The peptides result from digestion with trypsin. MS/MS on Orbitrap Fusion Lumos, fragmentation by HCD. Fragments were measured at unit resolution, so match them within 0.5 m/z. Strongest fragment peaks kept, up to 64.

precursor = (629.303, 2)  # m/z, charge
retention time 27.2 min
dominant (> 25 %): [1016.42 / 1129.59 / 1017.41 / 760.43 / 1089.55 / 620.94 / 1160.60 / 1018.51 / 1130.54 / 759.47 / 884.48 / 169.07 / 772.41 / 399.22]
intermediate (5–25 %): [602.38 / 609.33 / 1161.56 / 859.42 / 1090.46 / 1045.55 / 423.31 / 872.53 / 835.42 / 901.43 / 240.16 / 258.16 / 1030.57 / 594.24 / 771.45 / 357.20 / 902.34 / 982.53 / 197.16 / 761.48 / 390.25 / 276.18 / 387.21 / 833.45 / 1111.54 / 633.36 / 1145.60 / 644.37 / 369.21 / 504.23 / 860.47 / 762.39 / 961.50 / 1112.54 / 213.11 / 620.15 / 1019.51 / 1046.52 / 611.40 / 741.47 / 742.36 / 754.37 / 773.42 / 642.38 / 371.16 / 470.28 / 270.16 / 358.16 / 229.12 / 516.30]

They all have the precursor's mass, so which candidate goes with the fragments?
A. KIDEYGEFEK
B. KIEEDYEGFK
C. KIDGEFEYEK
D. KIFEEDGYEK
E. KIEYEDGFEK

The answer is A, KIDEYGEFEK. Matched b and y ion counts: 11 for A, 4 for B, 8 for C, 8 for D and 8 for E.

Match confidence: 99%
Fragment assignments:
y2-H2O 258.16
y2 276.18
b3 357.20
y3 423.31
y5 609.33
y6-H2O 754.37
y6 772.41
y6 iso1 773.42
b7 835.42
y7 901.43
y7 iso1 902.34
b8 982.53
y8 1016.42
y8 iso1 1017.41
b9 1111.54
y9 1129.59
y9 iso1 1130.54